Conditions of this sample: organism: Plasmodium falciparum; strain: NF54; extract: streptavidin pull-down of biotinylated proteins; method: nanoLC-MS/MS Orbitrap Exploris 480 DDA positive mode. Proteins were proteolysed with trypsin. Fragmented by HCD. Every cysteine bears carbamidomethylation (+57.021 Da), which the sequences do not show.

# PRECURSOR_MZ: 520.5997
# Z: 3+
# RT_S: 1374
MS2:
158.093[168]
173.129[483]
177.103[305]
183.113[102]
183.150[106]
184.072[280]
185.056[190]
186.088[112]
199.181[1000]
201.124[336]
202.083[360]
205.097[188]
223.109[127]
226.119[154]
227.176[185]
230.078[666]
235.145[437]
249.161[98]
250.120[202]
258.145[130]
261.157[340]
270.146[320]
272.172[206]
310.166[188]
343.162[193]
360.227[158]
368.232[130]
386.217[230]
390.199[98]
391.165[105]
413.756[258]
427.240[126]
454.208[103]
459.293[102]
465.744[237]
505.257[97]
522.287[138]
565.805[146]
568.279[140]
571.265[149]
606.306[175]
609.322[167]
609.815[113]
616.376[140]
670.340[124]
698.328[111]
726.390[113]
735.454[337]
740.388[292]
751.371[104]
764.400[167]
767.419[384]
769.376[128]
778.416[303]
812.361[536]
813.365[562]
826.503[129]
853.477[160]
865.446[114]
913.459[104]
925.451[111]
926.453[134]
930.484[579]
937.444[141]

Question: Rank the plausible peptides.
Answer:
1. NDLSSIYGNHVVNK, very strong

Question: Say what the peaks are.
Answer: 202.083 (a2); 230.078 (b2); 261.157 (y2); 343.162 (b3); 360.227 (y3); 459.293 (y4); 465.744 (y8^2); 522.287 (y9^2); 565.805 (y10^2); 609.322 (y11^2); 767.419 (y7); 913.459 (y8-NH3); 930.484 (y8)

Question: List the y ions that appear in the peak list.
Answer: y2, y3, y4, y7, y8, y9, y10 and y11.

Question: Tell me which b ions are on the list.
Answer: b2 and b3.

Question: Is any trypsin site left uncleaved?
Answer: No missed sites.

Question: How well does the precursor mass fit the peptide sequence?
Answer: With a calculated m/z of 520.5986, the error comes to +2.1 ppm.